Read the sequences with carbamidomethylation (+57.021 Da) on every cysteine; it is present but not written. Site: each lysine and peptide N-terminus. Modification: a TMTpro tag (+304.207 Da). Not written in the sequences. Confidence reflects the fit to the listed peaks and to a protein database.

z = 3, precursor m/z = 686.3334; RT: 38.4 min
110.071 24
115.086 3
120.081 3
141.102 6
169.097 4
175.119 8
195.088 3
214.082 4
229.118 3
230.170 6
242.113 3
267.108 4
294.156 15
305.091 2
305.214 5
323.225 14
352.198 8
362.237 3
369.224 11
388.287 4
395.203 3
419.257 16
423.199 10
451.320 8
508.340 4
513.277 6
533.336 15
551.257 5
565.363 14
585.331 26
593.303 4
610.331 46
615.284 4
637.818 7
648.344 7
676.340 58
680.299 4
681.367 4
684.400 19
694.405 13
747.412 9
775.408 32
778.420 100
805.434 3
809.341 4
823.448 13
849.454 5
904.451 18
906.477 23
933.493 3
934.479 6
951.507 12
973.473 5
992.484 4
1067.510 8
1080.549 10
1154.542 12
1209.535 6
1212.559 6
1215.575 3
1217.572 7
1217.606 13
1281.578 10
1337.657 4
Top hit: GGPCVESCGAPAPGSPPR
Match confidence: confident, 99%
Other contenders: none in contention
Modifications: only the fixed ones | Elemental formula: C79[13C]7H138N24[15N]2O28S2 | Error: -0.3 ppm | Intensity explained: 54% | Protein match: Calcium/calmodulin-dependent protein kinase kinase 2 (Camkk2, O88831) | Order not shown by the fragments: P3-C4, S7-C8, G14-S15
Explained peaks:
- 141.102: AP-CO internal
- 169.097: AP internal
- 175.119: y1
- 229.118: VE internal
- 242.113: PGS internal
- 305.091: SCG internal
- 305.214: intact tag
- 352.198: y3-NH3
- 362.237: b1
- 369.224: y3
- 419.257: b2
- 513.277: y5
- 593.303: y6-NH3
- 610.331: y6
- 648.344: a4
- 676.340: b4
- 681.367: y7
- 747.412: a5
- 775.408: b5
- 778.420: y8
- 849.454: y9
- 904.451: b6
- 906.477: y10
- 973.473: b7-H2O

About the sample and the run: Organism of origin: Rattus norvegicus. Sample conditions: material: hippocampus; time: young adult (8 weeks old at start); tmt mix: ethanol gavage and water gavage rats; fraction: 15. Protein digestion was performed with trypsin. Spectrometer: Q Exactive HF.